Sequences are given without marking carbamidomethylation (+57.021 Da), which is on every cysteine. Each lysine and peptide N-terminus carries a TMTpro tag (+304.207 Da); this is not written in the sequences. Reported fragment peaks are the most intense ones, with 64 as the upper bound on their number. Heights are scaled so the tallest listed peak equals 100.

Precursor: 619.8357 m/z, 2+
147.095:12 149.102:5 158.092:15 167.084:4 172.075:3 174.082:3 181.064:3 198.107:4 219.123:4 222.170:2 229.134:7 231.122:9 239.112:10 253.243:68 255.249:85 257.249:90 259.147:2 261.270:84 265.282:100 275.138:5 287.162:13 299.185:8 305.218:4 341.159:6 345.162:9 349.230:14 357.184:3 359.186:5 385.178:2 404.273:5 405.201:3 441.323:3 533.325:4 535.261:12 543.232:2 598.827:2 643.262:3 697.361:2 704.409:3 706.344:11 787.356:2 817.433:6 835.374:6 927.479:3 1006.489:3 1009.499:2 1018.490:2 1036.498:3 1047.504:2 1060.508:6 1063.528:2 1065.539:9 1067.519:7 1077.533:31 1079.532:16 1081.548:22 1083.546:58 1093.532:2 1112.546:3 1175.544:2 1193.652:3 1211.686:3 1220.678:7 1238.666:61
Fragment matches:
y6	706.344
y7	835.374
b2	533.325
y1-17	158.092
y6-17^2	345.162
b5-18	817.433
p	1238.666
Proposed peptide: VEQSSQTR
Assignment confidence: 90%
Modified residues: only the fixed ones
Theoretical neutral mass: 1237.6587 Da
Cleavages seen: 2 of 7
Observed mass: 1237.657 Da

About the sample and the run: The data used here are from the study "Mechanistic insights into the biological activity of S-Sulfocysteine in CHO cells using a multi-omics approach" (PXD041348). The analysed material came from Cricetulus griseus. Recorded for this sample: run type: fraction series; strain: CHO-K1 GS; material: cells; extract: tryptic peptides, high pH reversed-phase fraction; fraction: fraction 1. Protease for the digest: trypsin. Instrument used: timsTOF Pro.